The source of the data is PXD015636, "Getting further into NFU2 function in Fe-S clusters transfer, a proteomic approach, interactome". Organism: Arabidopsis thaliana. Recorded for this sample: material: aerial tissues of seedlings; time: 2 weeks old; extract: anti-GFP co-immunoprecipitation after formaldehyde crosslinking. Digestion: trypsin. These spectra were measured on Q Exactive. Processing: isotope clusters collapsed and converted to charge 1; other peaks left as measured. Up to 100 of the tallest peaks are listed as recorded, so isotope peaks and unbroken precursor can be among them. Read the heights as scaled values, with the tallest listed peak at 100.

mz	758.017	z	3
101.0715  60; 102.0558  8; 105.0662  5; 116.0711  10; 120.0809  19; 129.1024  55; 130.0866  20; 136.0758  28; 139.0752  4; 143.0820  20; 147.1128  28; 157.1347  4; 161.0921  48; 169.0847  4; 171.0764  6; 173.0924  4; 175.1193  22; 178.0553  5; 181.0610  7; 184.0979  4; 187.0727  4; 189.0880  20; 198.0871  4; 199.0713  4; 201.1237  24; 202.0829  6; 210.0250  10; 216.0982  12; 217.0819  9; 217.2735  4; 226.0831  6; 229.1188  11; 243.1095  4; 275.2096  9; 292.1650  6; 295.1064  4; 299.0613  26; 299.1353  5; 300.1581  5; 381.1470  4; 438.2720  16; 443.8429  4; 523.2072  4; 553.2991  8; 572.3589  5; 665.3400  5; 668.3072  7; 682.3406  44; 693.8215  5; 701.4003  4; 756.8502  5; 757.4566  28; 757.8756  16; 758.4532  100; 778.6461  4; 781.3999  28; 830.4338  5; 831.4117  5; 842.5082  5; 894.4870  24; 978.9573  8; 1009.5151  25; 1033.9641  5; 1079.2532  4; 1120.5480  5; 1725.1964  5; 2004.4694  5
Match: TSQNSELNNM[Oxidation]QDLVEDYKK
Match probability: 99%
Next best: n/a
Chemical formula: C93H150N26O38S; Theoretical neutral mass: 2271.0325 Da; Intensity explained: 57%; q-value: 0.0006; From protein: Keratin, type II cytoskeletal 2 epidermal (KRT2, P35908); Location: 248-266; Organism: Homo sapiens
Assigned peaks: [(101.0715, "imm. Q"), (102.0558, "imm. E"), (129.1024, "y1-H2O"), (130.0866, "y1-NH3"), (136.0758, "imm. Y"), (147.1128, "y1"), (161.0921, "a2"), (171.0764, "b2-H2O"), (189.0880, "b2"), (198.0871, "int. SQ-H2O"), (199.0713, "int. SE-H2O"), (201.1237, "int. DL-CO"), (202.0829, "int. NS"), (216.0982, "int. SQ"), (217.0819, "int. SE"), (229.1188, "int. DL"), (243.1095, "int. QN"), (275.2096, "y2"), (292.1650, "int. YK"), (299.1353, "b3-H2O"), (438.2720, "y3"), (553.2991, "y4"), (682.3406, "y5"), (781.3999, "y6"), (894.4870, "y7"), (1009.5151, "y8"), (1033.9641, "y17-NH3^2"), (1120.5480, "y9-NH3")]